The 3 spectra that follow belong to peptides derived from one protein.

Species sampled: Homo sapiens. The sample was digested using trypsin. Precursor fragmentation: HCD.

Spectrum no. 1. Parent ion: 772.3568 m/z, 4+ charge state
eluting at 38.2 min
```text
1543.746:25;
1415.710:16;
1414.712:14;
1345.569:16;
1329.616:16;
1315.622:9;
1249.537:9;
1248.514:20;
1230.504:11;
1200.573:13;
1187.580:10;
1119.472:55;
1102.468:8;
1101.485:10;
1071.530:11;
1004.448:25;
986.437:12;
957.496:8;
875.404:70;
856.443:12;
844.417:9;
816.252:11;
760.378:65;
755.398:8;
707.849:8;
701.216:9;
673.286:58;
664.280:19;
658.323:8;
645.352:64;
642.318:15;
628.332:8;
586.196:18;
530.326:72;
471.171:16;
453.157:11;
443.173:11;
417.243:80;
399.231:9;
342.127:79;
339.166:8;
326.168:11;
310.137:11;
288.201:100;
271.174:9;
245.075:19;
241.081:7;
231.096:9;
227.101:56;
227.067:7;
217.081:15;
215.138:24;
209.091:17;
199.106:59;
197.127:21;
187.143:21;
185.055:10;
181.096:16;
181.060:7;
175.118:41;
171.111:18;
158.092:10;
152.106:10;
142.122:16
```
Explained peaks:
288.201 → y2
417.243 → y3
342.127 → int. PED
530.326 → y4
875.404 → y7
760.378 → y6
645.352 → y5
199.106 → int. PT
673.286 → y11^2
227.101 → int. EP
1119.472 → y9
175.118 → y1
1004.448 → y8
1543.746 → b13
215.138 → b2
187.143 → a2
197.127 → b2-H2O
1248.514 → y10
664.280 → y11-H2O^2
245.075 → int. ED
171.111 → int. PT-CO
586.196 → int. PEDED
209.091 → int. EP-H2O
181.096 → int. PT-H2O
1345.569 → y11
471.171 → int. PEDE
1415.710 → b12 isotope
217.081 → int. ED-CO
1414.712 → b12
986.437 → y8-H2O
326.168 → b3-H2O
443.173 → int. TPED
1230.504 → y10-H2O
1187.580 → b10
158.092 → y1-NH3
231.096 → int. TE
271.174 → y2-NH3
399.231 → y3-H2O
658.323 → b11^2
227.067 → int. ED-H2O
Hits:
- LTEENTTLREQVEPTPEDEDDDIELR, 99%

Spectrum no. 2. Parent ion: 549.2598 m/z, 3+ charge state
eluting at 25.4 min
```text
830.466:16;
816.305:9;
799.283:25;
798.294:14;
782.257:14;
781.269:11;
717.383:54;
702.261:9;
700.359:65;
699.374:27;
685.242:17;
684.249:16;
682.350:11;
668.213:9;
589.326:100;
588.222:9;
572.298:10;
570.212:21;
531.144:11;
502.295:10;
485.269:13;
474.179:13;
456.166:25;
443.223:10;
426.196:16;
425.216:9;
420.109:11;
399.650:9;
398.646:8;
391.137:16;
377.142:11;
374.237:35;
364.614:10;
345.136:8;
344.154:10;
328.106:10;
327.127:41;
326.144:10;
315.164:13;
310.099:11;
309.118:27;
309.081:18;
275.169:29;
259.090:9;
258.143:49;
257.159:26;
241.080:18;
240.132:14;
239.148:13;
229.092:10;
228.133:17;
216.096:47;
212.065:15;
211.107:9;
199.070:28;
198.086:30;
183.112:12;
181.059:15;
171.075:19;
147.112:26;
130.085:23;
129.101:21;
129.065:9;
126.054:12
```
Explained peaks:
589.326 → y5
700.359 → y6-NH3
717.383 → y6
258.143 → y2-NH3
216.096 → b2
327.127 → b3-H2O
374.237 → y3
198.086 → b2-H2O
275.169 → y2
199.070 → b2-NH3
699.374 → y6-H2O
147.112 → y1
257.159 → y2-H2O
799.283 → b7-NH3
456.166 → b4-H2O
130.085 → y1-NH3
570.212 → b5-H2O
129.101 → y1-H2O
241.080 → int. EE-H2O
228.133 → int. NL
685.242 → b6-NH3
684.249 → b6-H2O
830.466 → y7
798.294 → b7-H2O
485.269 → y4-NH3
315.164 → int. SQV
474.179 → b4
326.144 → int. QSQ-H2O
443.223 → int. NLQS
572.298 → y5-NH3
229.092 → int. NN
502.295 → y4
344.154 → int. QSQ
588.222 → b5
816.305 → b7
702.261 → b6
259.090 → int. EE
345.136 → b3
Hits:
- QSEENNNLQSQVQK, 99%

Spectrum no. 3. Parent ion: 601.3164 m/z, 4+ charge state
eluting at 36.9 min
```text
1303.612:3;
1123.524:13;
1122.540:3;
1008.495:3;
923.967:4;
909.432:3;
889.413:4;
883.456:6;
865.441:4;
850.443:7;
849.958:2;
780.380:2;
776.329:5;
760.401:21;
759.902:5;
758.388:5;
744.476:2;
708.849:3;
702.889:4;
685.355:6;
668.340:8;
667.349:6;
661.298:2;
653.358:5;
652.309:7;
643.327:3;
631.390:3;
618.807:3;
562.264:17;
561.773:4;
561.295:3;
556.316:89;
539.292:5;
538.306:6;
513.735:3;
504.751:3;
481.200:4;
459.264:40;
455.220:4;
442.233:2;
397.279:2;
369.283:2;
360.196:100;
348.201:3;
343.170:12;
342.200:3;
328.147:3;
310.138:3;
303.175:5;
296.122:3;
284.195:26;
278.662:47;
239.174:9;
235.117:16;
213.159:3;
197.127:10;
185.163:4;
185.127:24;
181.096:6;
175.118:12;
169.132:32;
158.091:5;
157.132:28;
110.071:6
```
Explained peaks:
360.196 → y4
556.316 → y6
278.662 → y6^2
459.264 → y5
169.132 → int. PV-CO
157.132 → a2
284.195 → b3
185.127 → b2
760.401 → b14^2
235.117 → int. PH
343.170 → y4-NH3
175.118 → y1
197.127 → int. PV
850.443 → b16-H2O^2
685.355 → y7
883.456 → y9
667.349 → y7-H2O
110.071 → H immonium
303.175 → y3
158.091 → y1-NH3
539.292 → y6-NH3
653.358 → b12^2
185.163 → int. LV-CO
481.200 → int. HQ[+0.9840]VD
865.441 → y9-H2O
702.889 → b13^2
455.220 → y13^3
923.967 → b17^2
643.327 → int. PHIASH
310.138 → int. PTE-H2O
631.390 → b6
348.201 → int. LPH
213.159 → int. LV
328.147 → int. PTE
442.233 → y9^2
369.283 → a4
397.279 → b4
744.476 → b7
Hits:
- ALVLPHIASHHQ[+0.9840]VDPTEPVGGAR, 99%

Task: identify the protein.
Retrotransposon-derived protein PEG10 (PEG10, Q86TG7).

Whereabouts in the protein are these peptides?
QSEENNNLQSQVQK (23-36), LTEENTTLREQVEPTPEDEDDDIELR (37-62), ALVLPHIASHHQVDPTEPVGGAR (256-278).

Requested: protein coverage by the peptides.
The covered part amounts to 63 of 708 residues (9%).